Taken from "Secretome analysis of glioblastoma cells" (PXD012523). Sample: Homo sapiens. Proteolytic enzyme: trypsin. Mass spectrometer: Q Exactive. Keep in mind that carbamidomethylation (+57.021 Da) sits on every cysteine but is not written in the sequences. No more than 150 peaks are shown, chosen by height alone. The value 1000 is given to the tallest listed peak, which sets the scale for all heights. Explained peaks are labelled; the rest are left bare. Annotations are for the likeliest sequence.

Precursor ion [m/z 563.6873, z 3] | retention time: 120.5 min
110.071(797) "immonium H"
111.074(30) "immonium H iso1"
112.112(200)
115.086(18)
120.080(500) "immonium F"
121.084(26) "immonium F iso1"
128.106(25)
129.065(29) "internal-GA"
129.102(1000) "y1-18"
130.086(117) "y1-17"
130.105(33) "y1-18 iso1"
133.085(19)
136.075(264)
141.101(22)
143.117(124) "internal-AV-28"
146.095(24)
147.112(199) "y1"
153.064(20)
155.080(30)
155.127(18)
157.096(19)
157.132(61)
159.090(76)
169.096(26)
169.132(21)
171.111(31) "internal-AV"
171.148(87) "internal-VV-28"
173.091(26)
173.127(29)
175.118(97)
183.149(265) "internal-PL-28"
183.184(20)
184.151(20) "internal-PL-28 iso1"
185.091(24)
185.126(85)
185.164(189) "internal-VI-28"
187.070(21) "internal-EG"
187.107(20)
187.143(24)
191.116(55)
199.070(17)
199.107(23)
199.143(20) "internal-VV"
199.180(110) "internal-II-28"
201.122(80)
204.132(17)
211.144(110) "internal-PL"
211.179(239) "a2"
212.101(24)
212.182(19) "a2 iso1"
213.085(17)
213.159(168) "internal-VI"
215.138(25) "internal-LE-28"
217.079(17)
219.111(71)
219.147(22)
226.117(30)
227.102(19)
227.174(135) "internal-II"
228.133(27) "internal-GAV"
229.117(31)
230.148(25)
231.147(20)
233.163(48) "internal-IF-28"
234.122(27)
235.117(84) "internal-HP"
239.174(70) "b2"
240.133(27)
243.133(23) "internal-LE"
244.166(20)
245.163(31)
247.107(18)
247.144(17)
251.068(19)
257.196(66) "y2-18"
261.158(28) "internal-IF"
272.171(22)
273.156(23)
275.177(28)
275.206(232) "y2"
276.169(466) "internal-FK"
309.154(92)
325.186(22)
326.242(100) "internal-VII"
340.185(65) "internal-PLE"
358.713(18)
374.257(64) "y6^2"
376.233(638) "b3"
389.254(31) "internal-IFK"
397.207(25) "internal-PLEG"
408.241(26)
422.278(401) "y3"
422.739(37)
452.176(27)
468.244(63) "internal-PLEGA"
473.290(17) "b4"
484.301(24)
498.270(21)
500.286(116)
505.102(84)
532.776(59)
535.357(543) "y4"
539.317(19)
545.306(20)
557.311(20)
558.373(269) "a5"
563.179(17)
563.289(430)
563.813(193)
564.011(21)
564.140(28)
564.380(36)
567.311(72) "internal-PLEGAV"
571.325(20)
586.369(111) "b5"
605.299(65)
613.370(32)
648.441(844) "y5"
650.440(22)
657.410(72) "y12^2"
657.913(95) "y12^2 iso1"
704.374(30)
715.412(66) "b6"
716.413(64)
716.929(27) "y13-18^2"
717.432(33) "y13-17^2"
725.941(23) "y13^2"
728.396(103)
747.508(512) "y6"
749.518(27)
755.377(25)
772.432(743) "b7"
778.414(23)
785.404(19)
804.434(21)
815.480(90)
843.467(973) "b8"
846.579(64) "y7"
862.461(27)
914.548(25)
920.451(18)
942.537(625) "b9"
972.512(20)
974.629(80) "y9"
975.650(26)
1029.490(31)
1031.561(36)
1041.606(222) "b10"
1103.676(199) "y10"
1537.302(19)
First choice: (+26)-VLHPLEGAVVIIFKK
Estimated probability: 0.85
Next best: something else (0.15)
Calculated mass: 1688.0389 Da | Precursor error: +0.7 ppm | Matched intensity: 76% | Bonds covered: 13 of 14 | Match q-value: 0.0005 | Species: Homo sapiens | Measured neutral mass: 1688.040 Da | Order not shown by the fragments: V1-L2